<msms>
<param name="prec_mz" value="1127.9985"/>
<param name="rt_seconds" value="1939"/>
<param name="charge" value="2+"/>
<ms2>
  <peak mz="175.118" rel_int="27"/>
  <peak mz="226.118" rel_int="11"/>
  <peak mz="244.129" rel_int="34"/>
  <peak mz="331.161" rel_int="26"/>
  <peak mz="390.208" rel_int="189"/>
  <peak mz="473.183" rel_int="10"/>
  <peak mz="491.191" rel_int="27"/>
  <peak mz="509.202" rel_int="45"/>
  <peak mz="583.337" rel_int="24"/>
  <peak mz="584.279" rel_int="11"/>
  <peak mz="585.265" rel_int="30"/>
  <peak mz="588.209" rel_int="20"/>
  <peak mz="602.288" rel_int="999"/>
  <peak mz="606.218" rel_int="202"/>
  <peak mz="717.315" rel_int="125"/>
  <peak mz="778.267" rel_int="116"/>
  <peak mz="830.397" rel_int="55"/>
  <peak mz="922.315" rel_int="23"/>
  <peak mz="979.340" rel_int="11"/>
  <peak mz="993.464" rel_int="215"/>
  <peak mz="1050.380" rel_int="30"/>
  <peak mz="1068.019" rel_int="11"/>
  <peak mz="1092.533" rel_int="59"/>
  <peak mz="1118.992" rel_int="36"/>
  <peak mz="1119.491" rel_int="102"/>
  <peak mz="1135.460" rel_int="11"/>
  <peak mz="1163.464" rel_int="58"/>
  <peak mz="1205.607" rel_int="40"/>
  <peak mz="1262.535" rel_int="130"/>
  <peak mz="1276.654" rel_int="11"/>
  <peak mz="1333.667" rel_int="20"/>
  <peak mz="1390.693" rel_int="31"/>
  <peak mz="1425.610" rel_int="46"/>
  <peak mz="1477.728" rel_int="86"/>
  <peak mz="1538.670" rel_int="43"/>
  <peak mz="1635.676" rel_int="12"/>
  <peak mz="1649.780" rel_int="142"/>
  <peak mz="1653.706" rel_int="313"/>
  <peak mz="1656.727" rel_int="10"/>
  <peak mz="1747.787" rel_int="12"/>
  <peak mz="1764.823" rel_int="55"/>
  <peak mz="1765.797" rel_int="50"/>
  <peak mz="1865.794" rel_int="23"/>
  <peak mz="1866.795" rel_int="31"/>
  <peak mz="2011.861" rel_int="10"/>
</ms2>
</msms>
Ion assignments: 602.288 is y5, 1653.706 is b16, 993.464 is y8, 606.218 is b5, 390.208 is y3, 1649.780 is y16, 1262.535 is b13, 717.315 is y6, 778.267 is b7, 1119.491 is precursor-NH3²⁺, 1477.728 is y14, 1092.533 is y9, 1163.464 is b12, 830.397 is y7, 1425.610 is b14, 1538.670 is b15, 1205.607 is y10, 1118.992 is precursor-H2O²⁺, 244.129 is b2, 1866.795 is b18 13C, 1390.693 is y13, 1050.380 is b11, 585.265 is y5-NH3, 491.191 is b4, 175.118 is y1, 331.161 is b3, 1865.794 is b18, 922.315 is b9, 1333.667 is y12, 588.209 is b5-H2O, 1747.787 is y17-NH3, 1635.676 is b16-H2O, 1276.654 is y11, 226.118 is b2-H2O, 979.340 is b10, 1135.460 is a12, 584.279 is y5-H2O, 2011.861 is y19, 473.183 is b4-H2O
Call: KDSC(cam)N(deam)GDSGGALVYLDPDTNR
Match confidence: 99%
Other possibilities: none
Modified residues: carbamidomethylation on C4 and deamidation on N5
Theoretical neutral mass: 2253.9808 Da
Precursor mass error: +0.7 ppm
Explained intensity: 95%
Bonds covered: 16 of 20
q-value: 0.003
Order not shown by the fragments: K1-D2, G6-D7, P17-D18, T19-N20

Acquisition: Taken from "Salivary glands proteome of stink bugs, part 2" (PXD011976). Derived from Nezara viridula. The peptides come from proteins digested with trypsin. Instrument for these spectra: Q Exactive Plus.